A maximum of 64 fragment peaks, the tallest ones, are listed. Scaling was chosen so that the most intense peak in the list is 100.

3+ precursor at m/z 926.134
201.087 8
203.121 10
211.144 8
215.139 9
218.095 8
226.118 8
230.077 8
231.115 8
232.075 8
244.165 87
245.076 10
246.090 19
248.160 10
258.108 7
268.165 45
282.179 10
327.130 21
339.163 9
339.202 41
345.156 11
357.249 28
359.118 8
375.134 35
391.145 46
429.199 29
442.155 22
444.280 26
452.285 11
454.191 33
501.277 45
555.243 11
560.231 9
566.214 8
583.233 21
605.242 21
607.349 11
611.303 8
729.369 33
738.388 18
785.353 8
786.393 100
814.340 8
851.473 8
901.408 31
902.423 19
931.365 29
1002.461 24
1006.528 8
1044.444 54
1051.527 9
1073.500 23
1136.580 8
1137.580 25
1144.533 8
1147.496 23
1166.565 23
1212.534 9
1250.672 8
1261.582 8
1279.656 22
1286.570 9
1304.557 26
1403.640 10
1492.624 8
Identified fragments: 244.165 [y2]; 357.249 [y3]; 444.280 [y4]; 607.349 [y5]; 738.388 [y6]; 851.473 [y7]; 1166.565 [y10]; 231.115 [b2]; 391.145 [b3]; 605.242 [b5]; 931.365 [b8]; 1044.444 [b9]; 203.121 [a2]; 327.130 [int. DPN]; 375.134 [int. C[Carbamidomethyl]VD]; 429.199 [int. DAEL]; 442.155 [int. DPND]
Ranking:
  MVC[Carbamidomethyl]VDPNDIP[Oxidation]AVAIVDAELMYSLPK (0.90)
Modifications: carbamidomethylation on C3 and oxidation on P10
Formula: C122H198N28O39S3
Calculated monoisotopic mass: 2775.3533 Da
Matched intensity: 37%
Bond coverage: 12 of 24
Measured neutral mass: 2775.380 Da
Residues whose order the peaks leave open: M1-V2, V4-D5, P6-D8, P10-V15, D16-E18, P24-K25

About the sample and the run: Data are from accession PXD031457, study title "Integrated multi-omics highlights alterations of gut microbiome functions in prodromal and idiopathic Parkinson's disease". Conditions of this sample: organism: human gut metagenome; material: feces. The protease used was trypsin. The peptides were measured on Q Exactive HF.